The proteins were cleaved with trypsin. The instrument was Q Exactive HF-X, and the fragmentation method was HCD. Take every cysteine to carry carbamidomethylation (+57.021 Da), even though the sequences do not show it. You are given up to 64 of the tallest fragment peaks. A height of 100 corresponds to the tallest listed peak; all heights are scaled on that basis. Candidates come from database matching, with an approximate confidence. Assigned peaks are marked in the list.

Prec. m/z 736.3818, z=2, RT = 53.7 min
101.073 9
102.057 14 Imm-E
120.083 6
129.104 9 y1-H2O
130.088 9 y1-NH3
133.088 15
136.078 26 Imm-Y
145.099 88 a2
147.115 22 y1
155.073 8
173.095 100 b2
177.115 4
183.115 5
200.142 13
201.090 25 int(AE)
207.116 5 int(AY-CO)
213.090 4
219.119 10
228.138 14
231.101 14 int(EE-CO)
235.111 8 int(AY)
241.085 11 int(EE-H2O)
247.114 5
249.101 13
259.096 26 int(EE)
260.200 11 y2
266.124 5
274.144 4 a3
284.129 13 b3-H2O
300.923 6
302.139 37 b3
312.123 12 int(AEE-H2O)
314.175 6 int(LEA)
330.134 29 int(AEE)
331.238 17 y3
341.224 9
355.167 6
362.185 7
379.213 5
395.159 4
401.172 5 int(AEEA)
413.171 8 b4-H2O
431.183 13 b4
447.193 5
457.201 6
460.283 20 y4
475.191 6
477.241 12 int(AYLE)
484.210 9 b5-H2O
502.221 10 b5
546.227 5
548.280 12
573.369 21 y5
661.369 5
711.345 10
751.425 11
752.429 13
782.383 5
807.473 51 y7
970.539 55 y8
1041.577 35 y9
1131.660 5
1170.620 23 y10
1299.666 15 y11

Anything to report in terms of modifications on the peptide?
Negative.

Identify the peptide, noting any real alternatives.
{"TAEEAYAYLEAIK": "firm, 99%"}

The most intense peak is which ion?
m/z 173.095 is due to b2, that is, the first 2 residues (TA), charge 1+.

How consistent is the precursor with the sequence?
Compared with the calculated m/z (736.3694), the error amounts to +16.9 ppm.

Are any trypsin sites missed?
Count: 0.

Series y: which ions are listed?
y1, y2, y3, y4, y5, y7, y8, y9, y10 and y11.